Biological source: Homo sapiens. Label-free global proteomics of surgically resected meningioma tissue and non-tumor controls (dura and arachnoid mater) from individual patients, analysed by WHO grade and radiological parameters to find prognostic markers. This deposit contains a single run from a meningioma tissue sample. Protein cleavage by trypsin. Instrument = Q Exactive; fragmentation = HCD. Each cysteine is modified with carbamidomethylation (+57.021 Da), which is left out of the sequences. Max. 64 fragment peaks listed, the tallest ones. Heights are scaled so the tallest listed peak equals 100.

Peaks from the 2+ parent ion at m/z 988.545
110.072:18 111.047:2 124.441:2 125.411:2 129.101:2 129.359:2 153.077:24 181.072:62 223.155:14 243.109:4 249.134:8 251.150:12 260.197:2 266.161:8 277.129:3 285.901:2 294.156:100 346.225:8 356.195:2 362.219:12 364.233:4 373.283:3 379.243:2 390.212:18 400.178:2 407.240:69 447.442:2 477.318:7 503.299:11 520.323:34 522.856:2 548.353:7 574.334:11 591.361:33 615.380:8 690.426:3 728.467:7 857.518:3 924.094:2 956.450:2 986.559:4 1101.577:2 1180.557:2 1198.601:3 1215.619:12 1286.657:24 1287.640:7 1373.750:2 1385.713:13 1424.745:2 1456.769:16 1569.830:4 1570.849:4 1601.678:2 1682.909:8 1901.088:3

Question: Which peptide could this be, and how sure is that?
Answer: [Carbamyl]-HILLAVANDEELNQLLK (confidence 0.90)

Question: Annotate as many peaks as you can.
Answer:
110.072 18 immonium H
111.047 2 none
124.441 2 none
125.411 2 none
129.101 2 y1-H2O
129.359 2 none
153.077 24 a1
181.072 62 b1
223.155 14 none
243.109 4 int(NQ)
249.134 8 none
251.150 12 none
260.197 2 y2
266.161 8 a2
277.129 3 none
285.901 2 none
294.156 100 b2
346.225 8 none
356.195 2 int(LNQ)
362.219 12 none
364.233 4 none
373.283 3 y3
379.243 2 a3
390.212 18 none
400.178 2 none
407.240 69 b3
447.442 2 none
477.318 7 none
503.299 11 none
520.323 34 b4
522.856 2 none
548.353 7 none
574.334 11 none
591.361 33 b5
615.380 8 y5
690.426 3 b6
728.467 7 y6
857.518 3 y7
924.094 2 none
956.450 2 none
986.559 4 y8
1101.577 2 y9
1180.557 2 none
1198.601 3 y10-NH3
1215.619 12 y10
1286.657 24 y11
1287.640 7 none
1373.750 2 none
1385.713 13 y12
1424.745 2 none
1456.769 16 y13
1569.830 4 y14
1570.849 4 none
1601.678 2 none
1682.909 8 y15
1901.088 3 none

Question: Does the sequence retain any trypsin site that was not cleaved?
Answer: No.